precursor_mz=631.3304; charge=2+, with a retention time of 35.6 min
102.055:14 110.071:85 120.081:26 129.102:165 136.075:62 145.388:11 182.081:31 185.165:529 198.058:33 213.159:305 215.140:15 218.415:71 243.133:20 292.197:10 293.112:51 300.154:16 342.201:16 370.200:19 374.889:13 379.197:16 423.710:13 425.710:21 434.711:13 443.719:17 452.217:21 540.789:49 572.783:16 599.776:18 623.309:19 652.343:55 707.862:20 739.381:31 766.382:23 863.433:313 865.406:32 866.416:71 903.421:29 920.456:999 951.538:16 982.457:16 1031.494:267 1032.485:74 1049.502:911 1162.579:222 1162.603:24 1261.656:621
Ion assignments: 182.081 y(1), 652.343 y(5), 766.382 y(6), 863.433 y(7), 920.456 y(8), 1049.502 y(9), 1162.579 y(10), 213.159 b(2), 342.201 b(3), 951.538 b(9), 540.789 b(10)^2+, 293.112 y(2)-H2O, 423.710 y(7)-NH3^2+, 903.421 y(8)-NH3, 452.217 y(8)-NH3^2+, 1031.494 y(9)-H2O, 1032.485 y(9)-NH3, 572.783 y(10)-H2O^2+, 185.165 a(2), 1261.656 precursor, 215.140 int(LE-CO), 243.133 int(LE), 300.154 int(LEG), 102.055 immonium E, 136.075 immonium Y
Call: VLEGPNGRKEY
How sure: firm
Formula: C55H88N16O18
Precursor error: -0.0 ppm
Intensity explained: 86%
Backbone bonds with an ion: 8 of 10
Protein: All-trans-retinol 13,14-reductase (RETSAT, Q6NUM9)
Protein positions: 157-167
Taxon: Homo sapiens
Observed mass: 1260.646 Da
Order not fixed by the main ion series: G7-K9

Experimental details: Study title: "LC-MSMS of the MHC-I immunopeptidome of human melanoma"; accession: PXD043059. Organism(s): Homo sapiens. Sample conditions: extract: MHC class I immunoprecipitated peptides. Measurement was carried out with no protease digestion. The mass spectrometer used for acquisition was orbitrap.